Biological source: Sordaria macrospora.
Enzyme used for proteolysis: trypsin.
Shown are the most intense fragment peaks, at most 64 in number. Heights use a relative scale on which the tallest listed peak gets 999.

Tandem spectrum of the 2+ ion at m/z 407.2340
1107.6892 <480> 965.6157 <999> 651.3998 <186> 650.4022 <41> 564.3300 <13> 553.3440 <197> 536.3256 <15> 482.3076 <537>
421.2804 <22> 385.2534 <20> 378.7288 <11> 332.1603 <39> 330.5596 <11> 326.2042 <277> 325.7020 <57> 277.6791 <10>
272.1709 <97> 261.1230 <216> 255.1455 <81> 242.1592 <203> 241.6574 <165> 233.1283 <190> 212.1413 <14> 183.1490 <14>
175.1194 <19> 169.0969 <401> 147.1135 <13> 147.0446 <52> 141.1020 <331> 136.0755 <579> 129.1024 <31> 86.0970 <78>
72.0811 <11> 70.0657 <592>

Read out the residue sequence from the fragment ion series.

Precursor (2+) at m/z 407.2340: neutral mass 812.453 Da.

y series read C-terminus first; origin at water plus a proton (19.018):
y1 175.1194: +156.1016 = R
y2 272.1709: +97.0515 = P
y3 385.2534: +113.0825 = L/I
y4 482.3076: +97.0542 = P
y5 553.3440: +71.0364 = A
y6 650.4022: +97.0582 = P
From the last y ion to the whole peptide (MH+): 163.06 = Y

b series (read from the N-terminus; start 1.007, a proton):
b2 261.1230: +260.1157 = maybe L/I + M(+15.99), or P + Y; order not shown
b3 332.1603: +71.0373 = A

The matched peptide is YPAPLPR, calculated mass 812.454 Da. The masses do not tell L from I, so that choice is not read from the ladders.

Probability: 99%
Peak identities:
mz,ion
175.1194,y1 +R
272.1709,y2 +P
385.2534,y3 +L
482.3076,y4 +P
241.6574,y4²⁺
553.3440,y5 +A
650.4022,y6 +P
325.7020,y6²⁺
261.1230,b2 +YP
332.1603,b3 +A
255.1455,y2-NH3
233.1283,a2
141.1020,internal PA-CO
169.0969,internal PA
70.0657,P immonium
86.0970,L/I immonium
136.0755,Y immonium